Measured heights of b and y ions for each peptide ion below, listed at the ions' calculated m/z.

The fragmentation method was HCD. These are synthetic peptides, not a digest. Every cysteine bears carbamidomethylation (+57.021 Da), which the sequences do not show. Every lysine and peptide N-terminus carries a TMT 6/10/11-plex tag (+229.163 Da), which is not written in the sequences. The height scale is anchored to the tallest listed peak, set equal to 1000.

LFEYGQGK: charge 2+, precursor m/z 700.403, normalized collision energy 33
343.254 (1000) b1;
619.365 (860) b3;
618.377 (660) y4;
781.441 (620) y5;
1057.552 (480) y7;
433.297 (460) y2;
490.323 (420) b2;
782.429 (370) b4;
910.483 (290) y6;
561.356 (170) y3;
376.276 (160) y1;
967.509 (130) b6;
839.450 (110) b5;
1024.530 (60) b7

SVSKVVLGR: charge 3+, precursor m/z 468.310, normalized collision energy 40
430.784 (1000) b4++;
480.318 (990) b5++;
175.119 (770) y1;
529.852 (620) b6++;
614.905 (260) b8++;
317.202 (250) b1;
543.361 (190) y5;
416.271 (180) b2;
494.329 (180) y7++;
232.140 (170) y2;
444.293 (170) y4;
543.863 (170) y8++;
345.224 (150) y3;
503.303 (120) b3;
586.394 (120) b7++;
987.651 (60) y7;
450.813 (30) y6++

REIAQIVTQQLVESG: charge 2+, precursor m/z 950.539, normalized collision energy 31
698.909 (1000) b10++;
755.451 (730) b11++;
804.985 (340) b12++;
869.507 (330) b13++;
1039.646 (160) b7;
634.880 (150) b9++;
520.327 (100) b7++;
827.494 (90) b5;
940.578 (90) b6;
1268.752 (90) b9;
913.023 (80) b14++;
570.851 (70) b8++;
1140.694 (70) b8;
1396.811 (60) b10;
292.114 (40) y3;
386.271 (40) b1;
628.398 (40) b3;
163.071 (30) y2;
391.182 (30) y4;
1509.895 (30) b11;
515.314 (20) b2;
504.266 (10) y5

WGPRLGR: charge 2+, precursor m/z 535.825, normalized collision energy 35
175.119 (1000) y1;
416.250 (520) b1;
473.271 (380) b2;
655.400 (330) y6;
363.716 (320) b4++;
448.769 (240) b6++;
345.224 (170) y3;
328.204 (120) y6++;
232.140 (110) y2;
598.378 (100) y5;
726.425 (90) b4;
420.258 (70) b5++;
839.509 (30) b5

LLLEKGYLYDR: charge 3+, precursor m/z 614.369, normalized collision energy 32
833.995 (1000) b10++;
175.119 (650) y1;
694.950 (240) b8++;
749.927 (220) y10++;
638.407 (210) b7++;
343.254 (180) b1;
556.876 (120) b6++;
572.322 (120) y7++;
693.385 (120) y9++;
776.481 (110) b9++;
456.338 (90) b2;
528.365 (70) b5++;
569.422 (60) b3;
698.465 (60) b4;
786.378 (60) y6;
636.843 (50) y8++;
290.146 (20) y2;
453.209 (20) y3;
566.293 (20) y4;
729.357 (10) y5

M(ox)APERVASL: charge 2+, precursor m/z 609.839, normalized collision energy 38
842.473 (1000) y8;
771.436 (790) y7;
1000.545 (690) b7;
219.134 (680) y2;
545.341 (530) y5;
448.243 (460) b2;
377.206 (380) b1;
415.723 (300) b5++;
132.102 (200) y1;
544.292 (150) b8++;
674.338 (140) b4;
465.257 (110) b6++;
500.776 (100) b7++;
290.171 (60) y3;
389.239 (30) y4

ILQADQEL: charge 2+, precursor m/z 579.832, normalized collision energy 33
770.461 (1000) b5;
584.397 (960) b3;
655.434 (530) b4;
456.338 (490) b2;
898.520 (400) b6;
343.254 (270) b1;
132.102 (180) y1;
1027.562 (130) b7;
261.145 (30) y2

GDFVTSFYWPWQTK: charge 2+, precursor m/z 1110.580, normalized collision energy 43
402.219 (1000) b2;
549.287 (550) b3;
648.355 (380) b4;
836.435 (340) b6;
888.514 (310) y5;
477.323 (290) y2;
376.276 (250) y1;
749.403 (240) b5;
983.504 (210) b7;
605.382 (200) y3;
1146.567 (140) b8;
287.192 (80) b1;
791.461 (80) y4;
1074.593 (50) y6;
1332.646 (10) b9